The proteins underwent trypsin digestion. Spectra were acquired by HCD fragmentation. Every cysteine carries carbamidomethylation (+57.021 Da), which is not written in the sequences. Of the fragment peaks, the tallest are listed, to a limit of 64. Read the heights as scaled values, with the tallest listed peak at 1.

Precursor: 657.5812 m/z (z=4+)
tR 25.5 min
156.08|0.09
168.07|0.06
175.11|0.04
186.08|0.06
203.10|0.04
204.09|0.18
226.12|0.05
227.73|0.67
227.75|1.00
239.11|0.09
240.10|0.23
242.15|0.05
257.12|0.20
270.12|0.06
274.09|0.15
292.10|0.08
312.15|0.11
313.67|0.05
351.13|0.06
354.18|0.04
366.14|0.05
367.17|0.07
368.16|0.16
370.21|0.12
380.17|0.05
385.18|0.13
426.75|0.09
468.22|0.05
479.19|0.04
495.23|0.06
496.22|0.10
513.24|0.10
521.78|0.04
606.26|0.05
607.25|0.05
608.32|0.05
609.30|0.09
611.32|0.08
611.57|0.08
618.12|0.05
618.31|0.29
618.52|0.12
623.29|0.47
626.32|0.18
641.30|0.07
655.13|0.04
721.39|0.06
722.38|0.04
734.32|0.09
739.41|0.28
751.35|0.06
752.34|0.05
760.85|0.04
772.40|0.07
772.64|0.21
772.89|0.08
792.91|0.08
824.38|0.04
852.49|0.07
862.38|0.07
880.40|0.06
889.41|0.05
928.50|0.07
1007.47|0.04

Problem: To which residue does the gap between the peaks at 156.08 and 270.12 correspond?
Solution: Observed difference: 114.04. Matching residue: asparagine (N). Residue mass: 114.04.

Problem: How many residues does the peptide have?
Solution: Peptide length = 21 residues.

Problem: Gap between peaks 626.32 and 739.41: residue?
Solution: The two peaks differ by 113.09; this matches leucine or isoleucine (L/I), residue mass 113.08.

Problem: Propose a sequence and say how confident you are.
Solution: QQQQLLIQQQQQQQQQPQQNH
Confidence: very strong, 99%

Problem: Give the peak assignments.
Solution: 156.08 y(1); 226.12 int. QP; 239.11 b(2)-H2O; 240.10 b(2)-NH3; 242.15 int. QL; 257.12 b(2); 270.12 y(2); 312.15 y(5)²⁺; 354.18 int. QQP; 367.17 b(3)-H2O; 368.16 b(3)-NH3; 370.21 int. QQL; 380.17 y(3)-H2O; 385.18 b(3); 468.22 int. PQQN; 495.23 b(4)-H2O; 496.22 b(4)-NH3; 513.24 b(4); 606.26 y(5)-NH3; 608.32 b(5)-H2O; 609.30 b(5)-NH3; 623.29 y(5); 626.32 b(5); 721.39 b(6)-H2O; 722.38 b(6)-NH3; 734.32 y(6)-NH3; 739.41 b(6); 751.35 y(6); 824.38 y(13)²⁺; 852.49 b(7); 862.38 y(7)-NH3; 1007.47 y(8)